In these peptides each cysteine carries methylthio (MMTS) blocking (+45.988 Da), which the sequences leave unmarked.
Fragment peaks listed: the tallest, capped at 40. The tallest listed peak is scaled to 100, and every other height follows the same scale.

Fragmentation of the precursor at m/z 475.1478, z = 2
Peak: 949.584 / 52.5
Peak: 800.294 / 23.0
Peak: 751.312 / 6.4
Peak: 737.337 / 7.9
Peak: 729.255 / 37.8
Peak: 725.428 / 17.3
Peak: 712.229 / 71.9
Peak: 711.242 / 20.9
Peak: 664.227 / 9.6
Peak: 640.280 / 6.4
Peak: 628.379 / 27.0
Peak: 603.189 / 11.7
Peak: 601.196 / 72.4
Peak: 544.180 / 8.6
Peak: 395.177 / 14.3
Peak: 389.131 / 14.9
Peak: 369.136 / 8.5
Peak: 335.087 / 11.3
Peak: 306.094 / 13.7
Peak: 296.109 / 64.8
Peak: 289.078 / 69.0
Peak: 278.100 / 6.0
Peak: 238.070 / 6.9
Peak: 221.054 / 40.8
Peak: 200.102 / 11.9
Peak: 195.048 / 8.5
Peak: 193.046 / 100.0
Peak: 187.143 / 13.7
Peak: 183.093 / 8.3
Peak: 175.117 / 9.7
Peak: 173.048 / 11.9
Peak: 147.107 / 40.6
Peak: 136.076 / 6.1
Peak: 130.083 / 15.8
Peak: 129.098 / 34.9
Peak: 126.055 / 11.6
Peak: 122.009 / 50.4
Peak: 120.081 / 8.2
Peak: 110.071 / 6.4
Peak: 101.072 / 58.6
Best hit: CAQGCVCK
P(correct): 99%
Modifications: only the fixed ones; Elemental formula: C33H60N10O10S6; Theoretical neutral mass: 948.2818 Da; Precursor mass error: -0.8 ppm; Backbone bonds with an ion: 6 of 7; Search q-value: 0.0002; Precursor neutral mass: 948.281 Da; Stretches of unproven order: C7-K8
Ion assignments:
mz,ion
101.072,imm Q
122.009,a1
193.046,a2
200.102,internal AQ
278.100,y2-H2O
296.109,y2
306.094,internal GCV
335.087,internal QGC
395.177,y3
544.180,y4
601.196,y5
712.229,y6-NH3
729.255,y6
800.294,y7

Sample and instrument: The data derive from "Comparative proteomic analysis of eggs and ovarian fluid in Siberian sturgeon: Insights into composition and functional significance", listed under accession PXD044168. The sample analysed here came from Acipenser baerii. Digested with trypsin. Source instrument: Orbitrap Exploris 480.